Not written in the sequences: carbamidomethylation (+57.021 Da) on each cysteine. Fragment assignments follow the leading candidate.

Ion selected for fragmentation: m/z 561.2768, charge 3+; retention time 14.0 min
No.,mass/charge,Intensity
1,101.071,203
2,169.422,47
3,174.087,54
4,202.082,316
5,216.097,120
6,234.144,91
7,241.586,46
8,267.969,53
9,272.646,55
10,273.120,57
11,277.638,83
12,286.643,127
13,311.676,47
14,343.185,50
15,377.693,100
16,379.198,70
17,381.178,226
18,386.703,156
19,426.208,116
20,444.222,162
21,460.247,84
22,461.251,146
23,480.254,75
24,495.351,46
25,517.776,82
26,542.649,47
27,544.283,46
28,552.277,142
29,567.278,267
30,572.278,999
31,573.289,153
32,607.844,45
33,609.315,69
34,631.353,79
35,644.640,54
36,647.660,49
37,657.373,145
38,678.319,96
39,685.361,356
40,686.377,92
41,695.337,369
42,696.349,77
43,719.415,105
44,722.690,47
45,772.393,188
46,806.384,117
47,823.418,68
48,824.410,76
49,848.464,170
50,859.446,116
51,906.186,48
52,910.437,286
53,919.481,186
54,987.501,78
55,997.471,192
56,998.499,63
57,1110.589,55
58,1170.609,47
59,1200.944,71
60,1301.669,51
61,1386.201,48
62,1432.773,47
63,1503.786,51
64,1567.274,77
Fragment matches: 234.144 [y2] | 381.178 [y3] | 480.254 [y4] | 567.278 [y5] | 695.337 [y6] | 910.437 [y8] | 997.471 [y9] | 444.222 [b4] | 572.278 [b5] | 286.643 [b5^2+] | 685.361 [b6] | 343.185 [b6^2+] | 772.393 [b7] | 386.703 [b7^2+] | 987.501 [b9] | 1301.669 [b12] | 678.319 [y6-NH3] | 806.384 [y7-NH3] | 426.208 [b4-H2O] | 277.638 [b5-H2O^2+] | 377.693 [b7-H2O^2+] | 544.283 [a5] | 657.373 [a6] | 216.097 [int SQ] | 101.071 [Q immonium]
Leading candidate: REGTQLSSQQSVM(+15.99)SK [secure]
Modified residues: oxidation on M13 | Formula: C66H116N22O27S | Precursor error: -0.9 ppm | Backbone bonds with an ion: 9 of 14 | Organism: Homo sapiens

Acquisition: The sample was taken from Homo sapiens. The proteins underwent trypsin digestion. Dissociation method: HCD.